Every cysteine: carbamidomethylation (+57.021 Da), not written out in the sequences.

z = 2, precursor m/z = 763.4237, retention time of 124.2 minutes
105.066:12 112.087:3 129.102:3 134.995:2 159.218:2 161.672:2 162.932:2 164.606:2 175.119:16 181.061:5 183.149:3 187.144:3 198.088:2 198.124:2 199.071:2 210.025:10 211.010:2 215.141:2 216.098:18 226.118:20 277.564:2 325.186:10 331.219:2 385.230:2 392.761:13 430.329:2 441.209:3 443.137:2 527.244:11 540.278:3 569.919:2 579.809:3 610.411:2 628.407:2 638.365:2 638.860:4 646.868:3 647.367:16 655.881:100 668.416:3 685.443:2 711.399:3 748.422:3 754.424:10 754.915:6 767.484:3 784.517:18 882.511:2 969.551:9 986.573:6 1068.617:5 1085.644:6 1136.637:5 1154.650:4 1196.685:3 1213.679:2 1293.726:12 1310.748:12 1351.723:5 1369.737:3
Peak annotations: [(112.09, "imm. R-NH3"), (175.12, "y_1+"), (198.09, "b_2-H2O+"), (198.12, "internal QP-CO"), (199.07, "b_2-NH3+"), (216.10, "b_2+"), (226.12, "internal QP"), (325.19, "internal PQV"), (331.22, "y_2+"), (385.23, "y_3-NH3+"), (392.76, "y_7++"), (441.21, "b_4+"), (527.24, "internal PQVSD"), (540.28, "b_5+"), (646.87, "y_12-H2O++"), (647.37, "y_12-NH3++"), (655.88, "y_12++"), (668.42, "y_6-NH3+"), (685.44, "y_6+"), (711.40, "y_13-NH3++"), (754.42, "p-H2O++"), (754.92, "p-NH3++"), (767.48, "y_7-NH3+"), (784.52, "y_7+"), (882.51, "y_8-NH3+"), (969.55, "y_9-NH3+"), (986.57, "y_9+"), (1068.62, "y_10-NH3+"), (1085.64, "y_10+"), (1196.69, "y_11-NH3+"), (1293.73, "y_12-NH3+"), (1310.75, "y_12+"), (1351.72, "b_13+")]
Match: SQPQVSDVLAVARR
Match probability: 99%
Chemical formula: C64H112N22O21
Monoisotopic mass: 1524.8372 Da
Share of listed intensity explained: 80%
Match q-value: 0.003
Neutral mass: 1524.833 Da
Residues the ladder does not order: S1-Q2, P3-Q4, S6-D7, L9-A12

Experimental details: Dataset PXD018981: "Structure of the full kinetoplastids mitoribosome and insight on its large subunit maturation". Species in the dataset: Leishmania tarentolae and Trypanosoma cruzi cruzi. Digestion was done with trypsin. Measured on Q Exactive.